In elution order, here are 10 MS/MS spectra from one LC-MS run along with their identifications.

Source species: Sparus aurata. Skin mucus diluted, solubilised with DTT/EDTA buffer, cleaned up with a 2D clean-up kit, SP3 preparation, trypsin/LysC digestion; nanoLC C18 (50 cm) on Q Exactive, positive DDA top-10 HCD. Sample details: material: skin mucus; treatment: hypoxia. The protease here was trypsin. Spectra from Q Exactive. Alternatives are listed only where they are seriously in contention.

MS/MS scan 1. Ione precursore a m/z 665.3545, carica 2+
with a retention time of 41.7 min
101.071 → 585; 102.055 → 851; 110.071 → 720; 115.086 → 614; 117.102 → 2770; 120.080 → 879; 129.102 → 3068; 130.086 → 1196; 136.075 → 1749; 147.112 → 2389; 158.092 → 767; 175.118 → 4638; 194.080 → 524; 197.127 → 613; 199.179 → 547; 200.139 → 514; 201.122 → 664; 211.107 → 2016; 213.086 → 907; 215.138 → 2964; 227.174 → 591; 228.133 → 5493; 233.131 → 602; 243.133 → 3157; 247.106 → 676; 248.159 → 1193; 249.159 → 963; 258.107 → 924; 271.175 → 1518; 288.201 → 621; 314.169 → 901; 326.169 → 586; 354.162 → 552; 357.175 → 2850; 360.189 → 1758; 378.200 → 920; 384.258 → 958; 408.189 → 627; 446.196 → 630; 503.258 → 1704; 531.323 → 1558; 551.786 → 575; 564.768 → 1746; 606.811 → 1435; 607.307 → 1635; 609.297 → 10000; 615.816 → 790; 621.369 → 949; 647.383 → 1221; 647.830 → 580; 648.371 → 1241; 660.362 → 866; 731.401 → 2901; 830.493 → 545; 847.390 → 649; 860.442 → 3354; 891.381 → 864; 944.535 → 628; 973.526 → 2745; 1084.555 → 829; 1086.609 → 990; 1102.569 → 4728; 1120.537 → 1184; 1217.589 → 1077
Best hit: VQELEAELRDK
Confidence: secure
Chemical formula: C56H96N16O21; Explained intensity: 42%; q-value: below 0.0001
Fragment matches: 228.13 = b2+; 1102.57 = y9+; 860.44 = y7+; 129.10 = y1-H2O+; 731.40 = y6+; 357.18 = b3+; 973.53 = y8+; 147.11 = y1+; 211.11 = b2-NH3+; 607.31 = y10-NH3++; 531.32 = y4+; 606.81 = y10-H2O++; 130.09 = y1-NH3+; 314.17 = LEA internal; 660.36 = y5+; 102.06 = imm(E); 1084.56 = y9-H2O+; 615.82 = y10++; 101.07 = imm(Q); 551.79 = y9++; 200.14 = a2+

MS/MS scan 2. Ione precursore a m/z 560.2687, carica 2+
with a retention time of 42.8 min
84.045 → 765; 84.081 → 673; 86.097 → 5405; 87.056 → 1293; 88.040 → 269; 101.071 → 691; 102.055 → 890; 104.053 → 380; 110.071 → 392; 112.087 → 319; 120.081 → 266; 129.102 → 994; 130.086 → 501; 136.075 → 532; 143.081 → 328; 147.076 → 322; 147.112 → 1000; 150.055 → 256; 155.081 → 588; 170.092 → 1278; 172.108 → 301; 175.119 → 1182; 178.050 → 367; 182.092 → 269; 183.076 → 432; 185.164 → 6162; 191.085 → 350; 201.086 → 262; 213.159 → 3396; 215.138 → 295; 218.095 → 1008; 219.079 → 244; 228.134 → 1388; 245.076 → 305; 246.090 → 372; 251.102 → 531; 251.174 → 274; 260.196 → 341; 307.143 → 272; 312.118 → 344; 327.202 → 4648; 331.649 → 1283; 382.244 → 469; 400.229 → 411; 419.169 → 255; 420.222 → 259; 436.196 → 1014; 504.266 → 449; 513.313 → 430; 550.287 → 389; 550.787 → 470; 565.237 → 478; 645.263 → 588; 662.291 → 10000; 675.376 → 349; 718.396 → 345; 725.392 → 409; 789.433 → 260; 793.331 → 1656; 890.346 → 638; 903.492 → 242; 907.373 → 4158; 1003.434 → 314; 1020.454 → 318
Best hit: VLNMPETC(cam)R
Confidence: secure
Chemical formula: C45H78N14O15S2; Explained intensity: 74%; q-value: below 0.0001
Fragment matches: 662.29 = y5+; 185.16 = a2+; 86.10 = imm(L/I); 327.20 = b3+; 907.37 = y7+; 213.16 = b2+; 793.33 = y6+; 228.13 = LN internal; 87.06 = imm(N); 331.65 = y5++; 175.12 = y1+; 436.20 = y3+; 218.10 = NM-CO internal; 102.06 = imm(E); 84.05 = imm(E-H2O); 890.35 = y7-NH3+; 645.26 = y5-NH3+; 565.24 = y4+; 104.05 = imm(M); 246.09 = NM internal; 112.09 = imm(R-NH3); 1020.45 = y8+; 1003.43 = y8-NH3+; 419.17 = y3-NH3+

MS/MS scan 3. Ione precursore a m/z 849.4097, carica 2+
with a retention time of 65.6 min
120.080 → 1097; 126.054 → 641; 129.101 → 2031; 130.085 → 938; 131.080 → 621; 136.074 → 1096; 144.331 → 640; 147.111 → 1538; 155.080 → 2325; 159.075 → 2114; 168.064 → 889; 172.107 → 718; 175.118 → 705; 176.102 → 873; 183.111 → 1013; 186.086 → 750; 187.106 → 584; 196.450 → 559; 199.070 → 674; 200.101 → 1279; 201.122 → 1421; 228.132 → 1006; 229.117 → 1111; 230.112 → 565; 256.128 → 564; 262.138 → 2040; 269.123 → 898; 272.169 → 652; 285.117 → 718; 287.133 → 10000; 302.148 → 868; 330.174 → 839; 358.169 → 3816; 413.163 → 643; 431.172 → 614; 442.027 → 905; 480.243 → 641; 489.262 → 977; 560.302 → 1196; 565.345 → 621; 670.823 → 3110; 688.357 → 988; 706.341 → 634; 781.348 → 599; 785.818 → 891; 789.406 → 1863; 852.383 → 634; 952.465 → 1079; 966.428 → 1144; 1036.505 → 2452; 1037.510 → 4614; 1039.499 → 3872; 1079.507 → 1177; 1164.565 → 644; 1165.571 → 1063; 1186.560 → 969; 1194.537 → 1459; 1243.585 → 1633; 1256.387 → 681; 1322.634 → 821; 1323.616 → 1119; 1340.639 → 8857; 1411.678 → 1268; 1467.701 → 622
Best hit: TGQAPGFSYTQANIDK
Confidence: secure
Chemical formula: C74H112N20O26; Explained intensity: 70%; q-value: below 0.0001
Fragment matches: 287.13 = b3+; 1340.64 = y12+; 1039.50 = y9+; 358.17 = b4+; 670.82 = y12++; 155.08 = PG internal; 159.08 = b2+; 262.14 = y2+; 129.10 = y1-H2O+; 789.41 = y7+; 1243.59 = y11+; 147.11 = y1+; 201.12 = ID-CO internal; 200.10 = QA internal; 1411.68 = y13+; 560.30 = y5+; 1323.62 = y12-NH3+; 229.12 = ID internal; 120.08 = imm(F); 136.07 = imm(Y); 952.47 = y8+; 228.13 = NI internal; 688.36 = y6+; 489.26 = y4+; 1186.56 = y10+; 130.09 = y1-NH3+; 269.12 = b3-H2O+; 302.15 = PGF internal; 330.17 = a4+; 1322.63 = y12-H2O+; 186.09 = GQ internal; 172.11 = QA-CO internal; 706.34 = y13++; 131.08 = a2+; 230.11 = TQ internal

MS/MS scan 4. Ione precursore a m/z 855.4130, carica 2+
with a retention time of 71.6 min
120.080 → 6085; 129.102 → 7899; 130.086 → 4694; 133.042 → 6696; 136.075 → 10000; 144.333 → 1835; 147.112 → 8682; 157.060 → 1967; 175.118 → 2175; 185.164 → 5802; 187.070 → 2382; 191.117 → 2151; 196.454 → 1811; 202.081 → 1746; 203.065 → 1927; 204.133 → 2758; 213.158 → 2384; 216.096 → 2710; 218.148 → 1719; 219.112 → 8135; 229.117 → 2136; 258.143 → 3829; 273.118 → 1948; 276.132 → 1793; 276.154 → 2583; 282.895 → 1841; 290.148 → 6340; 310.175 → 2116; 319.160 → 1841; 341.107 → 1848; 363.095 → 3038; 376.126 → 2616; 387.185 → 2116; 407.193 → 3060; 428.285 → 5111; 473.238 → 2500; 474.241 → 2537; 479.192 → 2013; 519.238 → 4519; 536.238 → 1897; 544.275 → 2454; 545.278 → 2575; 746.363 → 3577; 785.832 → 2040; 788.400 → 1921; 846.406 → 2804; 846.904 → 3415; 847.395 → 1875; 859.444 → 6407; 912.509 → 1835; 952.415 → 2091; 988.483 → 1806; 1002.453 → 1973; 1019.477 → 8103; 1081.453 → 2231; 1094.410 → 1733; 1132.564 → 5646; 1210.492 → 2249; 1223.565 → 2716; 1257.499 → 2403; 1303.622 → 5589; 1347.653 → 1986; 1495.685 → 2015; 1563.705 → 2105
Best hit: RNQFLEAESVEMEK
Confidence: secure
Chemical formula: C72H116N20O26S; Explained intensity: 31%; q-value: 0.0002
Fragment matches: 147.11 = y1+; 129.10 = y1-H2O+; 859.44 = b7+; 120.08 = imm(F); 1303.62 = b11+; 130.09 = y1-NH3+; 258.14 = y2-H2O+; 846.90 = precursor-NH3++; 407.19 = y3+; 846.41 = precursor-H2O++; 276.15 = y2+; 387.19 = AESV internal; 1563.71 = b13+; 788.40 = b6+; 536.24 = y4+; 988.48 = b8+

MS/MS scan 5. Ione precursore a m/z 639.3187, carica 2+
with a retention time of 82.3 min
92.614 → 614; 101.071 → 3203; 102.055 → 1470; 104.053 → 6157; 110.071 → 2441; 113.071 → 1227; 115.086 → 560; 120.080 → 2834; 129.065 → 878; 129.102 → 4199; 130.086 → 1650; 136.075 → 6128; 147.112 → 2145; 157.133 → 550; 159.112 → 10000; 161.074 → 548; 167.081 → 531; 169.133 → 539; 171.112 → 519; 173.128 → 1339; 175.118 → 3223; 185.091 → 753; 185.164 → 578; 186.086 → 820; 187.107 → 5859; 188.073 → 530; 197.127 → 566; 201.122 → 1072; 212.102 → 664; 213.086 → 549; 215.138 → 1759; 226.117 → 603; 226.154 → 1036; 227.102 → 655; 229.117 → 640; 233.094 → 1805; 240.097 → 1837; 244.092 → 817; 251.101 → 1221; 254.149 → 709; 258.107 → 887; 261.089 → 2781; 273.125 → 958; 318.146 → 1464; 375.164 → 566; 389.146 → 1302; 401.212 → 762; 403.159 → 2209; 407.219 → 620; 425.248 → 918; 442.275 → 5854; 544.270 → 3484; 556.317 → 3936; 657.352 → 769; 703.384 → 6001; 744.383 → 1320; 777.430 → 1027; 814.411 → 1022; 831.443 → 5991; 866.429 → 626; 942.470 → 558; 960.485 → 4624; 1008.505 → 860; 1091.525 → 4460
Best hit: SVMEQFNPGLR
Confidence: secure
Chemical formula: C55H88N16O17S; Explained intensity: 61%; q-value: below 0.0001
Fragment matches: 159.11 = a2+; 104.05 = imm(M); 703.38 = y6+; 831.44 = y7+; 187.11 = b2+; 442.28 = y4+; 960.49 = y8+; 1091.53 = y9+; 556.32 = y5+; 175.12 = y1+; 101.07 = imm(Q); 120.08 = imm(F); 261.09 = ME internal; 240.10 = EQ-H2O internal; 233.09 = ME-CO internal; 102.06 = imm(E); 318.15 = b3+; 389.15 = MEQ internal; 814.41 = y7-NH3+; 425.25 = y4-NH3+; 258.11 = EQ internal; 212.10 = NP internal; 942.47 = y8-H2O+; 171.11 = GL internal

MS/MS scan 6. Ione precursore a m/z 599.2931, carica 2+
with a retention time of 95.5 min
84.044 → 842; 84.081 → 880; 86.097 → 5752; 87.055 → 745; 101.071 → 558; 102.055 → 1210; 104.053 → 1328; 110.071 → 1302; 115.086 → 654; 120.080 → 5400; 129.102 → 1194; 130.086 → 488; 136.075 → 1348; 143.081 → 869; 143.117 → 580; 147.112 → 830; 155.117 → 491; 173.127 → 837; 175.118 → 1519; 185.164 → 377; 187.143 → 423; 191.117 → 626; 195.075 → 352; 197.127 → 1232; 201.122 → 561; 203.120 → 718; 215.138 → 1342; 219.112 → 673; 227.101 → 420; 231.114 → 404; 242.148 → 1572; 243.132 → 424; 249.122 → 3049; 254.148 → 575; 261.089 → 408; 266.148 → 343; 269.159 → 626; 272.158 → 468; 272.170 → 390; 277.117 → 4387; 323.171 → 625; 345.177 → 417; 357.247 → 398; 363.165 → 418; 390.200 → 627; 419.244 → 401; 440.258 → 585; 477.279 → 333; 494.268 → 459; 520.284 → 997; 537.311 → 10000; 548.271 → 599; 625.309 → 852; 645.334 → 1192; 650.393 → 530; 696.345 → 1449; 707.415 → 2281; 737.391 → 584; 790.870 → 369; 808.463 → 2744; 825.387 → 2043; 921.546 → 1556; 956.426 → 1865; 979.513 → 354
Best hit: AAVMEAMTAFR
Confidence: secure
Chemical formula: C51H84N14O15S2; Explained intensity: 26%; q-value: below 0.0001
Fragment matches: 120.08 = imm(F); 825.39 = y7+; 956.43 = y8+; 242.15 = b3+; 175.12 = y1+; 696.35 = y6+; 104.05 = imm(M); 102.06 = imm(E); 143.08 = b2+; 625.31 = y5+; 84.04 = imm(E-H2O); 115.09 = a2+; 494.27 = y4+

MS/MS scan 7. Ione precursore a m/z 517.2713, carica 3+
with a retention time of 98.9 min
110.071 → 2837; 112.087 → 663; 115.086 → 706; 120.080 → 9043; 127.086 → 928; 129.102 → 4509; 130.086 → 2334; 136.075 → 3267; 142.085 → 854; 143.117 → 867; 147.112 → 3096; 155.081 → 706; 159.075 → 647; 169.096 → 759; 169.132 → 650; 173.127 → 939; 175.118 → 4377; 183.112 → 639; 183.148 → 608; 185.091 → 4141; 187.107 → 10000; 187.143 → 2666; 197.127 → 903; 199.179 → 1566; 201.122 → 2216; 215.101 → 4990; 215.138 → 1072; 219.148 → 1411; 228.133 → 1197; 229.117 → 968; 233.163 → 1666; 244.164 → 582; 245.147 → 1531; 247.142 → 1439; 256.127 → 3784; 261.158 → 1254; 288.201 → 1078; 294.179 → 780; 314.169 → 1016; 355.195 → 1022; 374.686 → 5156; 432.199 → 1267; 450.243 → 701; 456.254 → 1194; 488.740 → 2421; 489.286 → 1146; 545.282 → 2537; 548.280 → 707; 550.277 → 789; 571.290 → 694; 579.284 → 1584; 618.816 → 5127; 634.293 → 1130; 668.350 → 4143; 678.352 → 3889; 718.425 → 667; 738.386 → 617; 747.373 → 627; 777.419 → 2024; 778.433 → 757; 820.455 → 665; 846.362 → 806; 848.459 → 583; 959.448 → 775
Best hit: DVVFLLDGSDGTRR
Confidence: secure
Chemical formula: C66H108N20O23; Explained intensity: 52%; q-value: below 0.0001
Fragment matches: 187.11 = a2+; 120.08 = imm(F); 374.69 = y7++; 618.82 = y11++; 215.10 = b2+; 175.12 = y1+; 668.35 = y12++; 545.28 = y10++; 488.74 = y9++; 201.12 = LD-CO internal; 233.16 = FL-CO internal; 245.15 = y4++; 247.14 = VF internal; 219.15 = VF-CO internal; 432.20 = y8++; 261.16 = FL internal; 489.29 = y4+; 314.17 = b3+; 229.12 = LD internal; 846.36 = y8-NH3+; 959.45 = y9-NH3+; 112.09 = imm(R-NH3); 159.08 = GT internal

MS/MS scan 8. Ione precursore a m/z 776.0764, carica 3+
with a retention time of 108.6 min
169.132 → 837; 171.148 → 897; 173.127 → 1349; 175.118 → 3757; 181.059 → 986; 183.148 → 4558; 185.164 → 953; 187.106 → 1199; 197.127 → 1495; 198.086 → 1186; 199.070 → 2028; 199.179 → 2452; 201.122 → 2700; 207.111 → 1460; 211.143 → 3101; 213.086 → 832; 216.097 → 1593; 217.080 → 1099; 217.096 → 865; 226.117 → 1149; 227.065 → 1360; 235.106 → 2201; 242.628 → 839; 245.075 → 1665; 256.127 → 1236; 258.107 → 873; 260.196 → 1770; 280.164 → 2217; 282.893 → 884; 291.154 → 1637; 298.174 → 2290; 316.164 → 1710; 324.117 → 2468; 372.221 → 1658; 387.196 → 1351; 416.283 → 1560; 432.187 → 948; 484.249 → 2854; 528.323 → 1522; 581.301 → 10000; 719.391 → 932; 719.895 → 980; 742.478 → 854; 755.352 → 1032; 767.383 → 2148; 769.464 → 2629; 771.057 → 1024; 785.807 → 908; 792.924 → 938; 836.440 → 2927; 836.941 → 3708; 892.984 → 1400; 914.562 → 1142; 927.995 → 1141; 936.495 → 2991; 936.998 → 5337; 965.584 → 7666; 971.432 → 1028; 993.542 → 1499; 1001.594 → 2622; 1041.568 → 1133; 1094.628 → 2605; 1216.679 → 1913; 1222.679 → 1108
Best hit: EDPLSLSFSQQEPVQLRPQK
Confidence: secure
Chemical formula: C102H164N28O34; Explained intensity: 39%; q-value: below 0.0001
Fragment matches: 965.58 = y8+; 937.00 = y16++ iso1; 836.94 = y14++ iso1; 936.50 = y16++; 836.44 = y14++; 769.46 = y6+; 1094.63 = y9+; 324.12 = b3-H2O+; 298.17 = PLS internal; 280.16 = PLS-H2O internal; 245.08 = b2+; 372.22 = y3+; 528.32 = y4+; 892.98 = y15++; 227.07 = b2-H2O+; 1041.57 = y18++; 1222.68 = y10+; 217.08 = a2+; 719.90 = y12++ iso1; 792.92 = y13++; 719.39 = y12++
Another precursor seems to contribute: FSVSQSTAQVVGVLK [z=2] - 235.11 = b2+; 260.20 = y2+; 416.28 = y4+; 742.48 = y7+; 914.56 = y9+; 1001.59 = y10+; 1216.68 = y12+

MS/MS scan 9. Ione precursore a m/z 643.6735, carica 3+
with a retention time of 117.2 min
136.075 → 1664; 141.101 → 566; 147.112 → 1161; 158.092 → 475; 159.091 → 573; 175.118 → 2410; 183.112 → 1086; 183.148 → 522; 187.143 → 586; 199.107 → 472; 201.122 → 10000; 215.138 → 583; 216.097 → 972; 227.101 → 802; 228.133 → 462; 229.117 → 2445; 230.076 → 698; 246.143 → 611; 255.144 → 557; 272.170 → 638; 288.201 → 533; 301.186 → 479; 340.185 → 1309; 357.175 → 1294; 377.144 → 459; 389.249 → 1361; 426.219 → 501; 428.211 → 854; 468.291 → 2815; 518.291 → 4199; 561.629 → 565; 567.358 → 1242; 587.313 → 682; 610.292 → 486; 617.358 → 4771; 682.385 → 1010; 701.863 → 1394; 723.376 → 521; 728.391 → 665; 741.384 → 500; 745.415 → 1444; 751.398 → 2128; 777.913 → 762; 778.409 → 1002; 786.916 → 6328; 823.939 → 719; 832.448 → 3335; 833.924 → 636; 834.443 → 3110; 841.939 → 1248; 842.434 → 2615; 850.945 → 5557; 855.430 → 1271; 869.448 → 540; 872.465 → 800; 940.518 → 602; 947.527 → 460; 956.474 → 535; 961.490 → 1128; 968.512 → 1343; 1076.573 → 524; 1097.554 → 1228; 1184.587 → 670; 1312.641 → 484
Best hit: DLQAVRDGLESQVETLR
Confidence: secure
Chemical formula: C80H137N25O30; Explained intensity: 70%; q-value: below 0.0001
Fragment matches: 201.12 = a2+; 786.92 = y14++; 850.95 = y15++; 617.36 = y5+; 518.29 = y4+; 832.45 = y7+; 842.43 = y15-NH3++; 229.12 = b2+; 175.12 = y1+; 751.40 = y13++; 745.42 = y6+; 701.86 = y12++; 389.25 = y3+; 968.51 = b9+; 357.18 = b3+; 855.43 = b8+; 841.94 = y15-H2O++; 1097.55 = b10+; 961.49 = y8+; 778.41 = y14-NH3++; 216.10 = SQ internal; 428.21 = b4+; 777.91 = y14-H2O++; 1184.59 = b11+; 728.39 = y6-NH3+; 940.52 = a9+; 187.14 = TL-CO internal; 215.14 = TL internal; 288.20 = y2+; 1312.64 = b12+; 158.09 = y1-NH3+; 228.13 = QV internal

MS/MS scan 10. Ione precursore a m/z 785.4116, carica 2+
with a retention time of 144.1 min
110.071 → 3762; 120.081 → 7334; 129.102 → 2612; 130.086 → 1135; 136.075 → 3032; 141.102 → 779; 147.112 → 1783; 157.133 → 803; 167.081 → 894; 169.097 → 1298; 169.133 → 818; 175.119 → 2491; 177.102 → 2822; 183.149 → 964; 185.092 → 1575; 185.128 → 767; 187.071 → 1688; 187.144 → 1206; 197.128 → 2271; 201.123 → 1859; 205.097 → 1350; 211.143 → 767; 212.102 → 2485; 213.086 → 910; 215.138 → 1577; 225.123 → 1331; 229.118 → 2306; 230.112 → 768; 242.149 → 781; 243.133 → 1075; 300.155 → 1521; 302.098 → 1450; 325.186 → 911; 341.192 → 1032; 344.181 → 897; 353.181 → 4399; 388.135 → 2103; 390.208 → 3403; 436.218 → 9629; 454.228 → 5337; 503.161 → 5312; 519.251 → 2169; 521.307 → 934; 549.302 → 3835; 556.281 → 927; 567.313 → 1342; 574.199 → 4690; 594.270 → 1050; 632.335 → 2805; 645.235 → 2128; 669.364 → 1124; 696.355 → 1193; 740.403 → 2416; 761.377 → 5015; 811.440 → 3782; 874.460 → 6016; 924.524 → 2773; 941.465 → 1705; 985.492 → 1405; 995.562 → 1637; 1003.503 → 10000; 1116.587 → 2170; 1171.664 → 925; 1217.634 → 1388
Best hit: (pyro)-QIQTLEIELESQR
Confidence: secure
Chemical formula: C67H112N18O25; Explained intensity: 50%; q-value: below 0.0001
Fragment matches: 1003.50 = y8+; 436.22 = b4-H2O+; 874.46 = y7+; 454.23 = b4+; 761.38 = y6+; 353.18 = b3+; 549.30 = b5-H2O+; 390.21 = y3+; 632.34 = y5+; 175.12 = y1+; 212.10 = QT-H2O internal; 197.13 = a2+; 1116.59 = y9+; 519.25 = y4+; 215.14 = TL internal; 985.49 = y8-H2O+; 1217.63 = y10+; 567.31 = b5+; 225.12 = b2+; 187.14 = TL-CO internal; 696.36 = b6+; 243.13 = LE internal; 325.19 = a3+; 344.18 = TLE internal; 242.15 = IQ internal; 230.11 = QT internal